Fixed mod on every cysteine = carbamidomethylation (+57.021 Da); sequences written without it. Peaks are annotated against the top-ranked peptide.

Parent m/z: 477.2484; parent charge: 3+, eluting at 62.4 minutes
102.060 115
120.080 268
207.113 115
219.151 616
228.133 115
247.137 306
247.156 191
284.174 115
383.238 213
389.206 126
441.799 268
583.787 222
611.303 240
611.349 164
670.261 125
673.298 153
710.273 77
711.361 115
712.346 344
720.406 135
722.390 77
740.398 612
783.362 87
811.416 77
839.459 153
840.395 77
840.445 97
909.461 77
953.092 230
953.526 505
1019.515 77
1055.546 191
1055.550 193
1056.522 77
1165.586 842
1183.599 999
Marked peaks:
m/z 284.174: y2
m/z 383.238: y3
m/z 611.349: y5
m/z 740.398: y6
m/z 839.459: y7
m/z 1055.546: y9
m/z 1183.599: y10
m/z 722.390: y6-H2O
m/z 1165.586: y10-H2O
m/z 583.787: y10-NH3^2
m/z 219.151: a2
m/z 228.133: int(VQ)
m/z 120.080: immonium F
Best hit: FVQSEVEDIVHK, 99%
Mods: none
Formula: C64H100N16O21
Calculated monoisotopic mass: 1428.7249 Da
Matched intensity: 55%
Source protein: Dynein light chain Tctex-type 1 (D915_001978, A0A4E0RWJ9)
Protein positions: 22-33
Observed mass: 1428.723 Da
Residues the ladder does not order: F1-V2, S4-E5, D8-I9, H11-K12

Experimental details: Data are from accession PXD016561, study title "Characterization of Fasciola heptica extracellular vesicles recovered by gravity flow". The sample material stems from Fasciola hepatica. Digestion: trypsin.